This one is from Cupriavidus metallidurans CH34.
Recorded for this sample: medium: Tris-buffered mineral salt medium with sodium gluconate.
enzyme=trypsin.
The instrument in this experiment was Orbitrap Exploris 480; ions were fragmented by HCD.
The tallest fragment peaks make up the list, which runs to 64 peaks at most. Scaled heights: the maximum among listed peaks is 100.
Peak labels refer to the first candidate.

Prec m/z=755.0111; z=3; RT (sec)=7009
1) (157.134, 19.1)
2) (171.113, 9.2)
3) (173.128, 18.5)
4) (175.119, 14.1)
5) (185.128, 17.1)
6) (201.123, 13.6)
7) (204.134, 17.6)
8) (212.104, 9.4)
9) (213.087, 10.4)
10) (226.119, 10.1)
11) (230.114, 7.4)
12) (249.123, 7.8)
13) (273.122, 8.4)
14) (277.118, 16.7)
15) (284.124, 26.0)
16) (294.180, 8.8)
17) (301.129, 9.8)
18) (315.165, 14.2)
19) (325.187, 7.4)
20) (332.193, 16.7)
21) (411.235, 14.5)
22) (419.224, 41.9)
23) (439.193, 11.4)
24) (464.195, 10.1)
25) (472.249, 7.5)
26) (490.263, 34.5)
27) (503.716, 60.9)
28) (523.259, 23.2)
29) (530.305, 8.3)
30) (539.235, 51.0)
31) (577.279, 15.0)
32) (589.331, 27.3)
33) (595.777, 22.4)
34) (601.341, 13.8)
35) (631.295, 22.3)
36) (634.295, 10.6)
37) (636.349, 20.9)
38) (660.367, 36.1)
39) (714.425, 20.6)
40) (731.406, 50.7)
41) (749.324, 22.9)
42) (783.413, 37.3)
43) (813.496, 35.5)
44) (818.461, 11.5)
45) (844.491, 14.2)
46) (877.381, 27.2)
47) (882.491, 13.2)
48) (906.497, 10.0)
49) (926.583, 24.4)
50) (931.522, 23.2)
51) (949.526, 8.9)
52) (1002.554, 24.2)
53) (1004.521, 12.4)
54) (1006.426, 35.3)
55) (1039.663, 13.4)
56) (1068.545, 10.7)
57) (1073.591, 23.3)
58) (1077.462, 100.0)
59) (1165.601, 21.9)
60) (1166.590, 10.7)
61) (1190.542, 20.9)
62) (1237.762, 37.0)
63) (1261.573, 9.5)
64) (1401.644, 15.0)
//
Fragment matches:
- 175.12: y1
- 523.26: y4
- 636.35: y5
- 749.32: precursor-NH3+++
- 783.41: y6
- 882.49: y7
- 1068.55: y9
- 1165.60: y10
Candidate: MGGMFSGTEEAPGEVFLYQGR
Chance of being right: 90%
Close rivals: nothing close
Molecular formula: C99H147N25O32S2
Monoisotopic mass: 2262.0085 Da
Intensity explained: 12%
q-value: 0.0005
Protein: Inosine-5'-monophosphate dehydrogenase (guaB, Q1LND2)
Protein positions: 358-378